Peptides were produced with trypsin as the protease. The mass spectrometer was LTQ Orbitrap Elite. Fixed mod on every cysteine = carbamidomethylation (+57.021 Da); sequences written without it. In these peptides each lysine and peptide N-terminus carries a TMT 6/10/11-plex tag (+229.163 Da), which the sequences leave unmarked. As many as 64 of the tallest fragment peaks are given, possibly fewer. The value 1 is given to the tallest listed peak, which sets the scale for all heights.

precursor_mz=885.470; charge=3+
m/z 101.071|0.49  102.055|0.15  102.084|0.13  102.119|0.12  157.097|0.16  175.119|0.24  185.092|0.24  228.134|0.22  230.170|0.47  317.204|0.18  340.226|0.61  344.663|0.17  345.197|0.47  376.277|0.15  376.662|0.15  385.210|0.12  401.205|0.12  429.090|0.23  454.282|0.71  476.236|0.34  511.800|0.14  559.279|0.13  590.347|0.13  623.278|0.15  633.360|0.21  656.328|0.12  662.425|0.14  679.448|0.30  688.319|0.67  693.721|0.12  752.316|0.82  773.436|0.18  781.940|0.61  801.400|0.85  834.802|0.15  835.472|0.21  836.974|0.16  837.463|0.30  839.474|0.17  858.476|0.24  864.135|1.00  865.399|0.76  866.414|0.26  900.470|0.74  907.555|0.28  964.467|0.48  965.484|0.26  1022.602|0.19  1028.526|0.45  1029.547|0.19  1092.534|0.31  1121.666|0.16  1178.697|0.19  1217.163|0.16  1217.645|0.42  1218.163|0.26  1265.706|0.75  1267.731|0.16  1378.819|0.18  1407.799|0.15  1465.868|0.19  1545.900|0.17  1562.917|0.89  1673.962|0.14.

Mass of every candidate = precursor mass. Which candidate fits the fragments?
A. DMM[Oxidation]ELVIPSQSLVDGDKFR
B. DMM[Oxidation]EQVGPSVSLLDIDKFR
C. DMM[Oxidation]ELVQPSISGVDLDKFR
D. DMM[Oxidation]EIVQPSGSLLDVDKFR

Candidate C, DMM[Oxidation]ELVQPSISGVDLDKFR.

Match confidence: 95%
Ion assignments: 101.071 = Q immonium, 102.055 = E immonium, 157.097 = internal-GV, 175.119 = y1, 185.092 = internal-PS, 228.134 = internal-VQ, 230.170 = cleaved tag, 317.204 = a1, 340.226 = y3^2, 345.197 = b1, 385.210 = internal-PSIS, 454.282 = y5^2, 476.236 = b2, 511.800 = y6^2, 623.278 = b3, 633.360 = y9^2, 662.425 = y3-NH3, 679.448 = y3, 688.319 = b4-CH4SO, 752.316 = b4, 773.436 = y12-NH3^2, 781.940 = y12^2, 801.400 = b5-CH4SO, 836.974 = y13-H2O^2, 837.463 = y13-NH3^2, 864.135 = parent-CH4SO^3, 865.399 = b5, 900.470 = b6-CH4SO, 907.555 = y5, 964.467 = b6, 1028.526 = b7-CH4SO, 1092.534 = b7, 1265.706 = y9